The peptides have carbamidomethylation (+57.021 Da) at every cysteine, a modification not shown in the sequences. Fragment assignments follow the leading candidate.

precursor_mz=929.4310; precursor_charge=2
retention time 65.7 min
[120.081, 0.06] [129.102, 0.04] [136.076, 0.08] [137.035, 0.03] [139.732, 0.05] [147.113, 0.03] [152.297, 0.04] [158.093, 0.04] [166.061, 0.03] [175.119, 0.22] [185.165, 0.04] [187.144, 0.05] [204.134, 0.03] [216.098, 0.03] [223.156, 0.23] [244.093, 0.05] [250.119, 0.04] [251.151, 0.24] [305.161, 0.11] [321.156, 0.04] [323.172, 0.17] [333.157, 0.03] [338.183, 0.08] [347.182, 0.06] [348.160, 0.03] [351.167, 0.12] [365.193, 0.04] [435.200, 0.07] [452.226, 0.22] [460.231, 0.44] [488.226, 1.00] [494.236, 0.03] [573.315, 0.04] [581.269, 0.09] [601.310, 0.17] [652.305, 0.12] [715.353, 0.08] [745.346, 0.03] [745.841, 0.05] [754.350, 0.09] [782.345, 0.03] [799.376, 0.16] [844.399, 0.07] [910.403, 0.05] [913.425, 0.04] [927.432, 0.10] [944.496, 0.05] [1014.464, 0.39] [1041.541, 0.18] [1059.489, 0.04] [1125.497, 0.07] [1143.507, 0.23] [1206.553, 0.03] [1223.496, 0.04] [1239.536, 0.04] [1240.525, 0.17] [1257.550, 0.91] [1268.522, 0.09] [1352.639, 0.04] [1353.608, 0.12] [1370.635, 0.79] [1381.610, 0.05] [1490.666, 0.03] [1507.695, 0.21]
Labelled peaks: no assignments
Rank 1: no peptide assigned
Neutral mass: 1856.847 Da

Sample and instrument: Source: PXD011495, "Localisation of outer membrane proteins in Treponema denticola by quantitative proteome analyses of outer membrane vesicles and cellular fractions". Sample species: Treponema denticola ATCC 35405. Label-free proteomics of Treponema denticola outer membrane vesicles and cellular fractions to localise outer membrane proteins and lipoproteins. Whole cell samples are compared with other fractions across replicates. Conditions of this sample: strain: ATCC 35405. The digesting enzyme was trypsin. Acquisition: HCD on Q Exactive.